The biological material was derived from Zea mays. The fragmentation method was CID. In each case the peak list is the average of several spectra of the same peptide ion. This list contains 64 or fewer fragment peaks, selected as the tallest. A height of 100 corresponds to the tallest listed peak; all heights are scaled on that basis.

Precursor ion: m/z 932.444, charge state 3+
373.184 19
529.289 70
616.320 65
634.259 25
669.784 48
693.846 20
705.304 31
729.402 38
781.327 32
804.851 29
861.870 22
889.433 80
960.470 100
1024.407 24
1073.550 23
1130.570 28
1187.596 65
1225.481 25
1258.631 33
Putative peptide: IVC[Carbamidomethyl]TC[Carbamidomethyl]FN[Deamidated]GASNIAQAGGLAC[Carbamidomethyl]LSPDGLK
Confidence: fairly confident, 95%
Mods: carbamidomethylation on C3, carbamidomethylation on C5, deamidation on N7 and carbamidomethylation on C20
Monoisotopic mass: 2794.3088 Da
Cleavages seen: 15 of 26
Stretches of unproven order: I1-C3, T4-C5, N7-A9, S10-N11, I12-A13, P23-K27
Fragment matches:
529.289,y5
616.320,y6
729.402,y7
889.433,y8
960.470,y9
1073.550,y10
1130.570,y11
1187.596,y12
1258.631,y13
693.846,y14^2
373.184,b3
634.259,b5
781.327,b6
1024.407,b9
1225.481,b11